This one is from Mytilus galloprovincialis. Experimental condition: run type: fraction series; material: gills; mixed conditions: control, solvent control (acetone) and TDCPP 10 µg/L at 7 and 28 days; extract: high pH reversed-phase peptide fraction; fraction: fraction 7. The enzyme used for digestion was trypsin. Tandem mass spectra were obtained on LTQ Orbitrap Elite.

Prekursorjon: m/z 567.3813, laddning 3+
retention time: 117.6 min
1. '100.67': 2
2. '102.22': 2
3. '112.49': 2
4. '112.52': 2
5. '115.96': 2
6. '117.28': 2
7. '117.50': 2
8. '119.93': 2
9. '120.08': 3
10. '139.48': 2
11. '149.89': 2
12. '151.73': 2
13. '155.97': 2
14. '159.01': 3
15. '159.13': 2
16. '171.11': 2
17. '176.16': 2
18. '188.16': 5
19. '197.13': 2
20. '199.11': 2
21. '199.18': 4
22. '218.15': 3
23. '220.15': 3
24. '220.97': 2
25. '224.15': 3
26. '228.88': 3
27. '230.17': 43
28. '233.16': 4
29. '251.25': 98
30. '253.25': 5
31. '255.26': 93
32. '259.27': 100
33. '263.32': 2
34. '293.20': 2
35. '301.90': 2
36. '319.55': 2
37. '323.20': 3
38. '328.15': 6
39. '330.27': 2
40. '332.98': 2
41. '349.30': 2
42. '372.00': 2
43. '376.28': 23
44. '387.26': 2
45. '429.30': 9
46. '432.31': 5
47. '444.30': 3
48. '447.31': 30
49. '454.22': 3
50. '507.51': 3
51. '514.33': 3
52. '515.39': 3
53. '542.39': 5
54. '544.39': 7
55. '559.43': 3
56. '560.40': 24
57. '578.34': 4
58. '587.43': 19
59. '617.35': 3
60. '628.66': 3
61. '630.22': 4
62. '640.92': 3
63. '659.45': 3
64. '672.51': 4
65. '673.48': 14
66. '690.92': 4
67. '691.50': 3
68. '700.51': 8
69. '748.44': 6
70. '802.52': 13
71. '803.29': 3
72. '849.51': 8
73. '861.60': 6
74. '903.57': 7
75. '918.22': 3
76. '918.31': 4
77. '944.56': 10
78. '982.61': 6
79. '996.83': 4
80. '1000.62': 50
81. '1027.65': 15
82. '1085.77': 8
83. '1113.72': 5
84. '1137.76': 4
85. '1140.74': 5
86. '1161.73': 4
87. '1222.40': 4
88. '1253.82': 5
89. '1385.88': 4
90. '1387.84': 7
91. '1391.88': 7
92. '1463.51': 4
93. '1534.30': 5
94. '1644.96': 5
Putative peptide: [+229.1629]-K[+229.1629]IPTEILAK[+229.1629]
Match confidence: 99%
Backbone bonds with an ion: 8 of 8; Neutral mass: 1699.122 Da; Residues the ladder does not order: none
Identified fragments: {"y(1)": 376.28, "y(2)": 447.31, "y(3)": 560.40, "y(4)": 673.48, "y(5)": 802.52, "y(6)": 903.57, "y(7)": 1000.62, "b(1)": 587.43, "b(2)": 700.51, "b(5)": 1027.65, "b(5)^2": 514.33, "b(6)": 1140.74, "b(7)": 1253.82, "y(2)-H2O": 429.30, "y(3)-H2O": 542.39, "y(7)-H2O": 982.61, "a(1)": 559.43, "a(2)": 672.51, "internal PTE": 328.15, "intact tag": 230.17}